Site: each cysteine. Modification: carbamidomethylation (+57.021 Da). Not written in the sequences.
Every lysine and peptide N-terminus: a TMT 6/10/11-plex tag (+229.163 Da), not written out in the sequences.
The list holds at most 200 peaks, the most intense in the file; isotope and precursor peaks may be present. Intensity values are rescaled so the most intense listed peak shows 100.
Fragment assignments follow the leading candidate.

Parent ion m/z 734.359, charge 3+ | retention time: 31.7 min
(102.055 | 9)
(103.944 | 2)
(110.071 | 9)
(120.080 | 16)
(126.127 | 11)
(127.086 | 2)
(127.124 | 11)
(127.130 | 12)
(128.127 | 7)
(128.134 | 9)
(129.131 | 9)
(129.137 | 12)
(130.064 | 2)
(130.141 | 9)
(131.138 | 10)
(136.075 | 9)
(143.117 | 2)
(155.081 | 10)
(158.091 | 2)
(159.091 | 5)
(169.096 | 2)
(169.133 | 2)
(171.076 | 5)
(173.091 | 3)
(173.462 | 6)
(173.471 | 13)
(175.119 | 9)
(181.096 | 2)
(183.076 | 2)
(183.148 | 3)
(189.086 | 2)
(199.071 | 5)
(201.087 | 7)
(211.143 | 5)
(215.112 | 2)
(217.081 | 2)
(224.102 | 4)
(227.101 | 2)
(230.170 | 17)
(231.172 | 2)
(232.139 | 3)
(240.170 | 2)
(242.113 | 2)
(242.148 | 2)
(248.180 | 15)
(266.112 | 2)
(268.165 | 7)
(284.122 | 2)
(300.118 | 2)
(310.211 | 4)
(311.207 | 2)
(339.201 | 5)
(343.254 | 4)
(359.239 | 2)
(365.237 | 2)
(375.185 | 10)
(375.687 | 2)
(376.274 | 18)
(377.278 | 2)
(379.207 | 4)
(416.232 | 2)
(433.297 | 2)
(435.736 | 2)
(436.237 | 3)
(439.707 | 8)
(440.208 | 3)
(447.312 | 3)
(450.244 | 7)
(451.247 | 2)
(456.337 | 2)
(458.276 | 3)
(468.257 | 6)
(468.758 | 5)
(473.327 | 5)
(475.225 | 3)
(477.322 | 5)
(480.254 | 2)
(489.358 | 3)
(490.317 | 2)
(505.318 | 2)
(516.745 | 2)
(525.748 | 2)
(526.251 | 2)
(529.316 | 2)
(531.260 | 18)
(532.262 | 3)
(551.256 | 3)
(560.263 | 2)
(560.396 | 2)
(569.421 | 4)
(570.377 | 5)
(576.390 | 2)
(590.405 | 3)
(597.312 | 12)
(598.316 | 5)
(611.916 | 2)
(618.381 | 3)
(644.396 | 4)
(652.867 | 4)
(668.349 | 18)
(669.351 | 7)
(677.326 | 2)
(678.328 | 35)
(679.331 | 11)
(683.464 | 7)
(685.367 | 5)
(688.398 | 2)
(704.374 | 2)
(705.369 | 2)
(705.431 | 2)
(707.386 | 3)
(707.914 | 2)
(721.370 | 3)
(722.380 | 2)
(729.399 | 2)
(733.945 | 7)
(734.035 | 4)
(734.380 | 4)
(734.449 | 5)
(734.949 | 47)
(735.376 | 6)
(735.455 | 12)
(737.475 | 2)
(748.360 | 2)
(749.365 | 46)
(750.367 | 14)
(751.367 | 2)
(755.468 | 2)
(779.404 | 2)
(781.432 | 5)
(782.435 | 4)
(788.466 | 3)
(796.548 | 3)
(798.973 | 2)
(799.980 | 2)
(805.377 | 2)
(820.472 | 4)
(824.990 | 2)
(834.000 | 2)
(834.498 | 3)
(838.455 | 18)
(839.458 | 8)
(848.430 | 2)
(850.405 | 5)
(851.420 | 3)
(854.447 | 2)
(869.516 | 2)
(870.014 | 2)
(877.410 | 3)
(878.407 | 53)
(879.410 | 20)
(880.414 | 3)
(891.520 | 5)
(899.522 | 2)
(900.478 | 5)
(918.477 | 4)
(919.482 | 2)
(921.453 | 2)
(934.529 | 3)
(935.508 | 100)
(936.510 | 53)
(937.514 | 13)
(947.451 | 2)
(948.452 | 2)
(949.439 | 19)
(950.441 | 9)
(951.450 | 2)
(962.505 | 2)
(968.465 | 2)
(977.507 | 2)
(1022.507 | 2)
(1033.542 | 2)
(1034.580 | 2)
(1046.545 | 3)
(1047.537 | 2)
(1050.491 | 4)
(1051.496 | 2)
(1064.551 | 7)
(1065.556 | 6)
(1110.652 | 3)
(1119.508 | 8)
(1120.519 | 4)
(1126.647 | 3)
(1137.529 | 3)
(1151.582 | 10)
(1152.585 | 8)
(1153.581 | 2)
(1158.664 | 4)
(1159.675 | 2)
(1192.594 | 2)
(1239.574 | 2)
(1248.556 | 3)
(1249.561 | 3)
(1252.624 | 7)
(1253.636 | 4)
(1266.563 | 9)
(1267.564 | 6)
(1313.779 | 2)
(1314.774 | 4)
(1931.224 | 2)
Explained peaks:
m/z 175.119: y1 +R
m/z 232.139: y2 +G
m/z 379.207: y3 +F
m/z 450.244: y4 +A
m/z 597.312: y5 +F
m/z 668.349: y6 +A
m/z 781.432: y7 +L
m/z 838.455: y8 +G
m/z 935.508: y9 +P
m/z 468.257: y9++
m/z 1064.551: y10 +E
m/z 1151.582: y11 +S
m/z 1252.624: y12 +T
m/z 416.232: b2 +GQ(deam)
m/z 531.260: b3 +D
m/z 678.328: b4 +F
m/z 749.365: b5 +A
m/z 878.407: b6 +E
m/z 949.439: b7 +A
m/z 1050.491: b8 +T
m/z 1137.529: b9 +S
m/z 1266.563: b10 +E
m/z 158.091: y1-NH3
m/z 215.112: y2-NH3
m/z 918.477: y9-NH3
m/z 1046.545: y10-H2O
m/z 1119.508: b9-H2O
m/z 1248.556: b10-H2O
m/z 721.370: a5
m/z 921.453: a7
m/z 127.086: internal PG-CO
m/z 155.081: internal PG
m/z 171.076: internal TS-H2O
m/z 173.091: internal AT
m/z 183.076: internal AE-H2O
m/z 189.086: internal TS
m/z 199.071: internal SE-H2O
m/z 201.087: internal AE
m/z 217.081: internal SE
m/z 227.101: internal EP
m/z 242.148: internal GLA
m/z 266.112: internal EPG-H2O
m/z 268.165: internal PGL
m/z 284.122: internal EPG
m/z 339.201: internal PGLA
m/z 102.055: imm. E
m/z 120.080: imm. F
m/z 230.170: cleaved tag
m/z 126.127: reporter ion
m/z 127.124: reporter ion
m/z 127.130: reporter ion
m/z 128.127: reporter ion
m/z 128.134: reporter ion
m/z 129.131: reporter ion
m/z 129.137: reporter ion
m/z 130.141: reporter ion
m/z 131.138: reporter ion
m/z 231.172: cleaved tag isotope
m/z 451.247: y4 isotope
m/z 468.758: y9++ isotope
m/z 532.262: b3 isotope
m/z 598.316: y5 isotope
m/z 669.351: y6 isotope
m/z 679.331: b4 isotope
m/z 722.380: a5 isotope
m/z 750.367: b5 isotope
m/z 751.367: b5 2nd isotope
m/z 782.435: y7 isotope
m/z 839.458: y8 isotope
m/z 879.410: b6 isotope
m/z 880.414: b6 2nd isotope
m/z 919.482: y9-NH3 isotope
m/z 936.510: y9 isotope
m/z 937.514: y9 2nd isotope
m/z 950.441: b7 isotope
m/z 951.450: b7 2nd isotope
m/z 1051.496: b8 isotope
m/z 1065.556: y10 isotope
m/z 1120.519: b9-H2O isotope
m/z 1152.585: y11 isotope
m/z 1153.581: y11 2nd isotope
m/z 1249.561: b10-H2O isotope
m/z 1253.636: y12 isotope
m/z 1267.564: b10 isotope
Proposed sequence: GQ(deam)DFAEATSEPGLAFAFGR
Match confidence: 0.95
Mods: deamidation on Q2 | Cleavages seen: 17 of 18 | Source protein: Aspartic-type endopeptidase-like protein (CTHT_0016370, G0S288) | Taxon: Chaetomium thermophilum | Residues the ladder does not order: G1-Q2

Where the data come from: This one is from Thermochaetoides thermophila. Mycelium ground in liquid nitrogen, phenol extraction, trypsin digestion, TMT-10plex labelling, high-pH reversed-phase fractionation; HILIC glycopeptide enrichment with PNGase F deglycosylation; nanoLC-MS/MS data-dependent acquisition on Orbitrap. Conditions of this sample: strain: CGMCC 3.17990; material: mycelium; medium: CCM medium; time: 3 days growth; temperature: 30, 50 and 55 °C mixed in one TMT set; fraction: 10. Proteolysis was carried out with trypsin. Mass spectrometer Q Exactive Plus, fragmentation HCD.